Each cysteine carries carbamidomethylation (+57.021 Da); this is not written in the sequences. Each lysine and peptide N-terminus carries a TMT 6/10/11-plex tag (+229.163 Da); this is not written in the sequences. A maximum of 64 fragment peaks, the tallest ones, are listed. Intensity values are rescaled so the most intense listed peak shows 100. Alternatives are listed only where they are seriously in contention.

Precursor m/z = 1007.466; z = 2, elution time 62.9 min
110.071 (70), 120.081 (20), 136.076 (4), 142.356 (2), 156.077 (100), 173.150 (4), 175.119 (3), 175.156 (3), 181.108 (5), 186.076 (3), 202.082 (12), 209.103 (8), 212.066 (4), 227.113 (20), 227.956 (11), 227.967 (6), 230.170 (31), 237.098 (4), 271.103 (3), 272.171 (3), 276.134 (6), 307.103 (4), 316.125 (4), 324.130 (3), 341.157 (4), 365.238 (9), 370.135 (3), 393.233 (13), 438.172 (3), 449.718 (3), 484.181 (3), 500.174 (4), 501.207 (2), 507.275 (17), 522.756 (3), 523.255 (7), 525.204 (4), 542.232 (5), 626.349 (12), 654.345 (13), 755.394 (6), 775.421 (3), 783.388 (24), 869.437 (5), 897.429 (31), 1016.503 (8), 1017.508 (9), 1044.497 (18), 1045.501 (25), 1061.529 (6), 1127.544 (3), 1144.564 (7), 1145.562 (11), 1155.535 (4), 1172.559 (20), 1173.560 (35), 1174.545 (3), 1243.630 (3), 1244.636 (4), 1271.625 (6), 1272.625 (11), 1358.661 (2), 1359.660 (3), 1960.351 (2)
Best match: YNFENFQVSNSNNAH - 0.99
Formula: C85[13C]4H125N24[15N]O29
Monoisotopic mass: 2012.9180 Da
Share of listed intensity explained: 74%
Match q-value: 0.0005
From protein: Apolipophorins (apolpp, Q9V496)
Neutral mass: 2012.917 Da
Residues the ladder does not order: S11-N12
Marked peaks:
110.071 70 H immonium
120.081 20 F immonium
136.076 4 Y immonium
142.356 2 none
156.077 100 y(1)
173.150 4 none
175.119 3 none
175.156 3 none
181.108 5 none
186.076 3 none
202.082 12 internal-SN
209.103 8 y(2)-H2O
212.066 4 none
227.113 20 y(2)
227.956 11 none
227.967 6 none
230.170 31 whole tag
237.098 4 none
271.103 3 none
272.171 3 none
276.134 6 internal-FQ
307.103 4 none
316.125 4 internal-NSN
324.130 3 y(3)-NH3
341.157 4 y(3)
365.238 9 a(1)
370.135 3 none
393.233 13 b(1)
438.172 3 y(4)-NH3
449.718 3 none
484.181 3 none
500.174 4 none
501.207 2 none
507.275 17 b(2)
522.756 3 none
523.255 7 none
525.204 4 y(5)-NH3
542.232 5 y(5)
626.349 12 a(3)
654.345 13 b(3)
755.394 6 a(4)
775.421 3 none
783.388 24 b(4)
869.437 5 a(5)
897.429 31 b(5)
1016.503 8 a(6)
1017.508 9 a(6) M+1
1044.497 18 b(6)
1045.501 25 none
1061.529 6 none
1127.544 3 none
1144.564 7 a(7)
1145.562 11 none
1155.535 4 b(7)-NH3
1172.559 20 b(7)
1173.560 35 none
1174.545 3 none
1243.630 3 a(8)
1244.636 4 a(8) M+1
1271.625 6 b(8)
1272.625 11 none
1358.661 2 b(9)
1359.660 3 b(9) M+1
1960.351 2 none

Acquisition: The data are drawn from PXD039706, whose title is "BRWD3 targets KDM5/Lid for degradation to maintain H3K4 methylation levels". Material from Drosophila melanogaster was analysed. The sample: material: embryos; time: 18-24 h after egg laying; extract: anti-HA immunoprecipitation; mixed conditions: BRWD3-HA IP and Oregon-R control IP, 3 replicates each. Peptides were generated by digestion with trypsin. Acquired on Orbitrap Fusion with HCD.